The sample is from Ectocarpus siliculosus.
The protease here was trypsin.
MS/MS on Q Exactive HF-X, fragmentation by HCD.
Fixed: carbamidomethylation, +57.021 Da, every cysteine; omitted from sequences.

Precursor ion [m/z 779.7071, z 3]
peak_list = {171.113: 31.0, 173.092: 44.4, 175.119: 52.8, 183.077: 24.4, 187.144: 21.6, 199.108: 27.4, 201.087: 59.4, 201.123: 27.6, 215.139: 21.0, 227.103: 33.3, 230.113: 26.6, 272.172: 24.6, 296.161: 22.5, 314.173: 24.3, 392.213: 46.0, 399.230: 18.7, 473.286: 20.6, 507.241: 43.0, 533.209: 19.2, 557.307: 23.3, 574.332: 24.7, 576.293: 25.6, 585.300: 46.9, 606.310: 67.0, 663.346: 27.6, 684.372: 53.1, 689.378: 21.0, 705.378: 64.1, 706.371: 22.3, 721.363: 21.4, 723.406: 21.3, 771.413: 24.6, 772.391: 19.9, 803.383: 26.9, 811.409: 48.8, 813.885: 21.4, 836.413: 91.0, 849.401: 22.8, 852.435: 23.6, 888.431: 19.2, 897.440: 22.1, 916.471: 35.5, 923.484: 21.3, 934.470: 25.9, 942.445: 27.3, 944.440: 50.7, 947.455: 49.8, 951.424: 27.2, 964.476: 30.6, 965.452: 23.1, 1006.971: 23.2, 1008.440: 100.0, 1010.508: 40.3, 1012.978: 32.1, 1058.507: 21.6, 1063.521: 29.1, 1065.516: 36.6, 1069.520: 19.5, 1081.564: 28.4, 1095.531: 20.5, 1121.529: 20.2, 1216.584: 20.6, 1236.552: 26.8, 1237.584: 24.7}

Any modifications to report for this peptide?
Reportable modification: yes; oxidation on M16.

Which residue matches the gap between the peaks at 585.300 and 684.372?
The separation is 99.072, consistent with valine (V) at residue mass 99.068.

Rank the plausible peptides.
PTSLWVSTTQDLGDDM[Oxidation]TANLR
Conf.: 99%

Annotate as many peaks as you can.
175.119 y1, 473.286 y4, 574.332 y5, 721.363 y6, 951.424 y8, 1008.440 y9, 1121.529 y10, 1236.552 y11, 199.108 b2, 399.230 b4, 585.300 b5, 684.372 b6, 771.413 b7, 1216.584 b11, 557.307 y5-NH3, 772.391 y7-CH4SO, 944.440 y9-CH4SO, 171.113 a2

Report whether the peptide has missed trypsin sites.
Zero.

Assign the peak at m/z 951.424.
The signal at m/z 951.424 is annotated y8: the last 8 residues (DDMTANLR), charge 1+.